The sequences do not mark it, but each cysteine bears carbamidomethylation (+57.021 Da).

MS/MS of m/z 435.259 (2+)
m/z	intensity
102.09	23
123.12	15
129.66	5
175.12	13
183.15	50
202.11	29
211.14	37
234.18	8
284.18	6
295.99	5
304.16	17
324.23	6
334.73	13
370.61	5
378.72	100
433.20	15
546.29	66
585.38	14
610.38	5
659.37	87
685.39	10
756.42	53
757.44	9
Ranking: {"LPLLEER": "30%", "IPILEER": "30%", "LPIIEER": "30%"}
Leucine and isoleucine cannot be told apart here.
Observed mass: 868.503 Da
Peak assignments (first sequence): 378.72 y6²⁺, 659.37 y5, 546.29 y4, 756.42 y6, 183.15 a2, 211.14 b2, 304.16 y2, 433.20 y3, 175.12 y1, 324.23 b3

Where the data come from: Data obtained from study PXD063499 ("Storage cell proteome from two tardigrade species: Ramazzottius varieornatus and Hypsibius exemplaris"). Species listed for the study: Ramazzottius varieornatus and Hypsibius exemplaris. Recorded for this sample: material: storage cells; treatment: starved 48 h. Digestion protease: trypsin. Mass spectrometer: Orbitrap Exploris 480. Fragmentation method: HCD.